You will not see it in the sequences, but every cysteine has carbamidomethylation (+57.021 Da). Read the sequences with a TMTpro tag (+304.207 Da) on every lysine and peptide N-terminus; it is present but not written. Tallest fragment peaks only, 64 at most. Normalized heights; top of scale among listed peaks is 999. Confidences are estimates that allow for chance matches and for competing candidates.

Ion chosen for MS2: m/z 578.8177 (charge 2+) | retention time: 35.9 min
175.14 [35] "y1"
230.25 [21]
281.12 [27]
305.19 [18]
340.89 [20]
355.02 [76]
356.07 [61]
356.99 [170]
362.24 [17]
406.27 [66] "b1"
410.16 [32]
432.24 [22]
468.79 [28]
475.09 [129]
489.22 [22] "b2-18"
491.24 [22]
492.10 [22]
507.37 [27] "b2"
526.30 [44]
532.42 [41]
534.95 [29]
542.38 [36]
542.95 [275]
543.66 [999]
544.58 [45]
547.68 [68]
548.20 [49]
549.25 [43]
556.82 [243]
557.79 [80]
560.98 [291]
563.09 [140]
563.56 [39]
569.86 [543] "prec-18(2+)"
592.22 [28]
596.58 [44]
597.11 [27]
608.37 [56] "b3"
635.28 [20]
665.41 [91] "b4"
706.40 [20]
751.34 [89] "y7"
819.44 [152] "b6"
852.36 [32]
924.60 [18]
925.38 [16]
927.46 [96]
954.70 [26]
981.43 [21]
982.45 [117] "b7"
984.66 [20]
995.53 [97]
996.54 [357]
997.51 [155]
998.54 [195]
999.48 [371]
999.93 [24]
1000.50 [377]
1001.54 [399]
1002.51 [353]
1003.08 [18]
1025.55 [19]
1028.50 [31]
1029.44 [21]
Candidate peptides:
1. TTTGPGYR (99%)
Modified residues: only the fixed ones
Formula: C44[13C]7H82N12[15N]2O16
Precursor error: -0.0 ppm
Cleavages seen: 6 of 7
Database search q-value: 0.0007
Protein: Uncharacterized protein (KY5_2258c, A0A291Q6Y4)
Location: 176-183
Protein's organism: Streptomyces formicae

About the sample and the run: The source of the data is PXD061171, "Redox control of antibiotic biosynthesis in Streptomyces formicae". Sample organism: Streptomyces formicae. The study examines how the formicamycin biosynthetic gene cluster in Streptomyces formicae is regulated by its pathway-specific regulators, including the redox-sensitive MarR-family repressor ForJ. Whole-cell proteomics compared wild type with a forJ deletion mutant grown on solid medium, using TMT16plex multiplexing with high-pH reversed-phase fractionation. Sample details: material: whole-cell biomass; medium: SFM agar; time: 5 days growth. Enzyme: trypsin. For these measurements the instrument was Orbitrap Eclipse and fragmentation was done by CID. Fragment m/z values are accurate only to about 0.5.